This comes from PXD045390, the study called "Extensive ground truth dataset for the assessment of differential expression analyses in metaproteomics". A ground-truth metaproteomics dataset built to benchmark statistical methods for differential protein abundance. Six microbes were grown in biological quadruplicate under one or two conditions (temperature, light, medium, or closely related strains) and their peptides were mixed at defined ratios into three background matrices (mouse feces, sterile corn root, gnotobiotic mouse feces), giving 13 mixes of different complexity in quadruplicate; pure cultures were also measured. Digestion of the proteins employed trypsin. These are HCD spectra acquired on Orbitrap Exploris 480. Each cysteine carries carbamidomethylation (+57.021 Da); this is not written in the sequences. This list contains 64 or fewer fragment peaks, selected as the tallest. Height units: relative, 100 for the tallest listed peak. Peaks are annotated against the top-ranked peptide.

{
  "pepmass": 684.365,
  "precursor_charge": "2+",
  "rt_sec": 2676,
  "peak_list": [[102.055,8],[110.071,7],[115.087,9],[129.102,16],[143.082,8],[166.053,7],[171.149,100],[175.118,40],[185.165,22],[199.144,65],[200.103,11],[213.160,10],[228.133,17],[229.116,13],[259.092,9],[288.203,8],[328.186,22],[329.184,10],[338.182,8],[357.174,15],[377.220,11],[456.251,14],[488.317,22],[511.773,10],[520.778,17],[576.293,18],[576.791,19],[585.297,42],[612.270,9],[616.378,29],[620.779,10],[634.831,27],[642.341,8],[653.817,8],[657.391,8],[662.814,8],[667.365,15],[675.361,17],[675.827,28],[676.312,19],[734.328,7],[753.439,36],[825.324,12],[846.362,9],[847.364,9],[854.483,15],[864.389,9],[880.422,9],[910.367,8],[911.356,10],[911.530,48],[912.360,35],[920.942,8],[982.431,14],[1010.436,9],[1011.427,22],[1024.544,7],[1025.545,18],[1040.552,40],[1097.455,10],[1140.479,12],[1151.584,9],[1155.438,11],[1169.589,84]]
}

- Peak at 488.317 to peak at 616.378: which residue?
  The peaks are 128.061 apart, matching glutamine (Q) with residue mass 128.059.

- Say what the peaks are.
  175.118 -> y1 +R; 288.203 -> y2 +I; 488.317 -> y4 +SL; 616.378 -> y5 +Q; 753.439 -> y6 +H; 377.220 -> y6++; 854.483 -> y7 +T; 456.251 -> y8++ +G; 1040.552 -> y9 +E; 520.778 -> y9++; 1169.589 -> y10 +E; 585.297 -> y10++; 634.831 -> y11++ +V; 199.144 -> b2 +VV; 328.186 -> b3 +E; 880.422 -> b8; 511.773 -> y9-H2O++; 1151.584 -> y10-H2O; 576.293 -> y10-H2O++; 576.791 -> y10-NH3++; 171.149 -> a2; 675.361 -> precursor-H2O++; 229.116 -> int(VE); 259.092 -> int(EE); 329.184 -> int(QSL); 102.055 -> immonium E; 110.071 -> immonium H

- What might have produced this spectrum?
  {"VVEEGTHQSLIR": 0.99}

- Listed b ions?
  b2, b3 and b8.

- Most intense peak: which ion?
  Identity of m/z 171.149: a2 - the first 2 residues (VV), charge 1+, minus CO.

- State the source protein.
  ATP-binding component of ABC transporter (RL4018, Q1MC24, Rhizobium johnstonii), residues 564 to 575; it is shared, with other genes numbering 14.

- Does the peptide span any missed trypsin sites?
  No missed cleavages.